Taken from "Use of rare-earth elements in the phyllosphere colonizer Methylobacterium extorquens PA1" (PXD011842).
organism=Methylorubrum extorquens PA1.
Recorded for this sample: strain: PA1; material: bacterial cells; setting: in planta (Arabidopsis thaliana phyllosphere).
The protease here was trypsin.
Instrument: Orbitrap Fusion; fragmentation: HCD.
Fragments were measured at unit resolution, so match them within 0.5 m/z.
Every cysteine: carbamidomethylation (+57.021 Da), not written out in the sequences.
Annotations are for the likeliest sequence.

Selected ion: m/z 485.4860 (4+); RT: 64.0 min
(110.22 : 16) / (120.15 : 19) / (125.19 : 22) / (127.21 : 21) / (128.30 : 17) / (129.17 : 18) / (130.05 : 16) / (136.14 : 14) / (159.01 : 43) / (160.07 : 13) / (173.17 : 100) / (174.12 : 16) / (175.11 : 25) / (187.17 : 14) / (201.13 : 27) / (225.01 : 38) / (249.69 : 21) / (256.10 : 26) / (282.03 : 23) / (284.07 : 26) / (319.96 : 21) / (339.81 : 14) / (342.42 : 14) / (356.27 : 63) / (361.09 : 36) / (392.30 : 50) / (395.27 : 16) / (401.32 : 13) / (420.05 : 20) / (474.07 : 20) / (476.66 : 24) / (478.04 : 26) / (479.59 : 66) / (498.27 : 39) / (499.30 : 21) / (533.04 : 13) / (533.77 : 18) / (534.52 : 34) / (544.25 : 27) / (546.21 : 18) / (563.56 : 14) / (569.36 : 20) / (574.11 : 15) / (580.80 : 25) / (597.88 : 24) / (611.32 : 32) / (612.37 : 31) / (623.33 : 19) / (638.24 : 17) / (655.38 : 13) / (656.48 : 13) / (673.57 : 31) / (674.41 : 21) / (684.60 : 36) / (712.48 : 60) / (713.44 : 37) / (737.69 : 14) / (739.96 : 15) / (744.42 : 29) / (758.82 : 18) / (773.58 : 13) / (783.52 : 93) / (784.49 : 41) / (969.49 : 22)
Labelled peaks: {"y1": 175.11, "y2": 361.09, "y3": 498.27, "y3++": 249.69, "y4": 611.32, "y5": 712.48, "y6": 783.52, "y6++": 392.30, "y7": 969.49, "y8++": 533.77, "y8+++": 356.27, "b2": 201.13, "b7": 744.42, "a2": 173.17, "immonium H": 110.22, "immonium F": 120.15, "immonium W": 159.01, "y6 M+1": 784.49}
Candidate: TVSHGFDEPWATLHWR [almost certain, 99%]
Modifications: none
Theoretical neutral mass: 1937.9173 Da
Precursor mass error: -1.2 ppm
Observed mass: 1937.915 Da
Stretches of unproven order: T1-V2, S3-D7